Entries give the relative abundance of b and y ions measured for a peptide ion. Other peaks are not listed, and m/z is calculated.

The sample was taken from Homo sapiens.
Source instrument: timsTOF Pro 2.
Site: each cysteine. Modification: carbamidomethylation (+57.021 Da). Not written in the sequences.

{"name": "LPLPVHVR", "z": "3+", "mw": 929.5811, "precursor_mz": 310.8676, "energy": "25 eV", "moz": [274.1874,304.1874,411.2463,510.3147,607.3674,720.4515], "relInt": [100,90,60,98,49,64], "label": ["y(2)","y(5)++","y(3)","y(4)","y(5)","y(6)"]}

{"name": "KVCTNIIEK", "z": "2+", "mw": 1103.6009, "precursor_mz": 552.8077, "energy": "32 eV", "moz": [388.2013,603.2919,716.3760,717.4141,877.4448,958.5026,976.5132], "relInt": [82,77,91,47,62,41,100], "label": ["b(3)","b(5)","b(6)","y(6)","y(7)","b(8)","y(8)"]}

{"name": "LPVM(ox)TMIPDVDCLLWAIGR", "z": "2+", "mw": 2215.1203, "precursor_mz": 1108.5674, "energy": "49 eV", "moz": [416.2616,457.2479,558.2956,602.3409,689.3361,802.4202,988.5397,1103.5667,1202.6350,1228.5952,1317.6620,1414.7147,1527.7988], "relInt": [56,71,100,22,50,30,71,29,17,37,32,59,36], "label": ["y(4)","b(4)","b(5)","y(5)","b(6)","b(7)","y(8)","y(9)","y(10)","b(11)","y(11)","y(12)","y(13)"]}

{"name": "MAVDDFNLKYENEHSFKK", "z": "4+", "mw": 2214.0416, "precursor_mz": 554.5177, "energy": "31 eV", "moz": [275.2078,302.1533,323.6872,422.2762,509.3082,591.2829,646.3671,655.3304,711.8724,768.8939,775.4097,842.4281,889.4526,899.9416,906.4026,957.4550,1018.4952,1181.5586,1309.6536], "relInt": [45,30,77,89,100,78,72,87,66,48,82,46,59,54,52,81,56,36,13], "label": ["y(2)","b(3)","y(5)++","y(3)","y(4)","y(9)++","y(5)","y(10)++","y(11)++","y(12)++","y(6)","y(13)++","y(7)","y(14)++","b(8)","y(15)++","y(8)","y(9)","y(10)"]}

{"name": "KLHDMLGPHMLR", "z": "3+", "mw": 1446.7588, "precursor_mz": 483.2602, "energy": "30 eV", "moz": [419.2435,535.2677,556.3024,625.3126,653.3552,710.3766,823.4607,892.4709,954.5012,1069.5281], "relInt": [100,83,42,27,41,53,66,36,52,27], "label": ["y(3)","y(9)++","y(4)","b(5)","y(5)","y(6)","y(7)","b(8)","y(8)","y(9)"]}

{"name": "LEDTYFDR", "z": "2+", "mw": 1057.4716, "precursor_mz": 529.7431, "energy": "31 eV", "moz": [290.1459,358.1609,437.2143,459.2086,600.2776,701.3253,816.3522,945.3948], "relInt": [65,38,38,65,48,63,100,50], "label": ["y(2)","b(3)","y(3)","b(4)","y(4)","y(5)","y(6)","y(7)"]}